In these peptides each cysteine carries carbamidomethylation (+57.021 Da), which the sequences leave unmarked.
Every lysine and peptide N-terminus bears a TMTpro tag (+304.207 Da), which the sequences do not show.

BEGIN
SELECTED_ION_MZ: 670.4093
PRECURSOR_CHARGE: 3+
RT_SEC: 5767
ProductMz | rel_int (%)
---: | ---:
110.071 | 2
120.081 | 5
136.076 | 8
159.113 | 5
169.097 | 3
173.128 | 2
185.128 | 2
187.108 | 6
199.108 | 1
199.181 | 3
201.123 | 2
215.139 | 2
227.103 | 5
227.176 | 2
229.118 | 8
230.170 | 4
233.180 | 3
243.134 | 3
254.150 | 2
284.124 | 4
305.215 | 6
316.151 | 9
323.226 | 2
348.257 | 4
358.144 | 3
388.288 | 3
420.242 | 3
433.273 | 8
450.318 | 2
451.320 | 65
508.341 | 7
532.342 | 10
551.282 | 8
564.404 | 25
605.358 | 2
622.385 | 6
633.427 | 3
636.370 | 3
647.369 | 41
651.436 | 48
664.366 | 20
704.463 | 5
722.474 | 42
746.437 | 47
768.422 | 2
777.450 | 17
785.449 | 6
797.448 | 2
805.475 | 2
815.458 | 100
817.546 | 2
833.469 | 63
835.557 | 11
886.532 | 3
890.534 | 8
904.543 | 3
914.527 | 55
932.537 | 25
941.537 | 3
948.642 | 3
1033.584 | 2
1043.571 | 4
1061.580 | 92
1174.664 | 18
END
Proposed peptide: QVDVSVELLASLK
Estimated probability: 0.99
Calculated monoisotopic mass: 2008.2065 Da
Explained intensity: 84%
Cleavages seen: 12 of 12
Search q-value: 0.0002
From protein: F-box protein 41 (Fbxo41, A0A0G2K9A9)
Observed mass: 2008.206 Da
Peak labels: 159.113: VS-CO internal, 169.097: VS-H2O internal, 173.128: SL-CO internal, 185.128: LA internal, 187.108: VS internal, 199.181: LL-CO internal, 201.123: SL internal, 215.139: EL-CO internal, 227.176: LL internal, 229.118: VE internal, 243.134: EL internal, 305.215: intact tag, 316.151: SVE internal, 433.273: b1, 451.320: y1, 532.342: b2, 564.404: y2, 633.427: y3-H2O, 647.369: b3, 651.436: y3, 704.463: y4-H2O, 722.474: y4, 746.437: b4, 805.475: a5, 815.458: b5-H2O, 817.546: y5-H2O, 833.469: b5, 835.557: y5, 904.543: a6, 914.527: b6-H2O, 932.537: b6, 948.642: y6, 1033.584: a7, 1043.571: b7-H2O, 1061.580: b7, 1174.664: b8

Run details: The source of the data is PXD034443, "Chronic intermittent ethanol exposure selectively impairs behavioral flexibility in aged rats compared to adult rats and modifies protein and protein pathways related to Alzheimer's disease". Sampled organism(s): Rattus norvegicus. Experimental condition: material: hippocampus; time: aged (70 weeks old at start); tmt mix: ethanol gavage and water gavage rats; fraction: 8. Cleavage enzyme: trypsin. Analysis was carried out on Q Exactive HF.